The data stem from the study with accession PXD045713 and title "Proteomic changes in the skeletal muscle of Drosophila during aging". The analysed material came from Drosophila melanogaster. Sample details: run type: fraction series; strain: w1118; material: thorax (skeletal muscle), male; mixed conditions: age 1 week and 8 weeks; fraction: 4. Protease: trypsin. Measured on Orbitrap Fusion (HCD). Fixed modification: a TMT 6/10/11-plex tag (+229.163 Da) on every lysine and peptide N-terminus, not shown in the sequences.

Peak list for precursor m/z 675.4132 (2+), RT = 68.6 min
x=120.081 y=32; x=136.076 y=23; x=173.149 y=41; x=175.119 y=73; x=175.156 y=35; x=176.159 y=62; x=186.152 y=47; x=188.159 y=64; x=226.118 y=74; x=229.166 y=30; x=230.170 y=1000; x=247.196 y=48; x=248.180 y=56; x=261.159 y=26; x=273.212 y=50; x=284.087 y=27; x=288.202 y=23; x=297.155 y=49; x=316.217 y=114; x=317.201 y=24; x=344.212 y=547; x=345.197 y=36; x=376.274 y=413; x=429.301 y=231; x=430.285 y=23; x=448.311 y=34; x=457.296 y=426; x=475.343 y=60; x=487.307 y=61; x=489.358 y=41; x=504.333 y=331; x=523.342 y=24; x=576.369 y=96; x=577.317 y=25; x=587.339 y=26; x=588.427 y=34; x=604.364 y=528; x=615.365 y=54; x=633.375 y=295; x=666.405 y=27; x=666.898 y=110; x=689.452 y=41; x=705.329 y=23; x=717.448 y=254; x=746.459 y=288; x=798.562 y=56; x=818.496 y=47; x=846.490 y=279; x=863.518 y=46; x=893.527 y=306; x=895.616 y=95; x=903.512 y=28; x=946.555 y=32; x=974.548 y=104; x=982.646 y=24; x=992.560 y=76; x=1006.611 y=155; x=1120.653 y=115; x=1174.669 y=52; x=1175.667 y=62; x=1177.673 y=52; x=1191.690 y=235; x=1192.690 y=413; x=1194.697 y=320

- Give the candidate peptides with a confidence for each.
  NLFLEQK
Conf.: 0.99
Alternative assignments: none

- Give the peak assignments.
  376.274 = y1, 504.333 = y2, 633.375 = y3, 746.459 = y4, 893.527 = y5, 1006.611 = y6, 344.212 = b1, 457.296 = b2, 604.364 = b3, 717.448 = b4, 846.490 = b5, 974.548 = b6, 487.307 = y2-NH3, 615.365 = y3-H2O, 587.339 = b3-NH3, 316.217 = a1, 429.301 = a2, 576.369 = a3, 689.452 = a4, 818.496 = a5, 946.555 = a6, 666.405 = parent-H2O 2+, 666.898 = parent-NH3 2+, 261.159 = internal LF, 120.081 = imm(F), 230.170 = whole tag

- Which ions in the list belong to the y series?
  y1, y2, y3, y4, y5 and y6.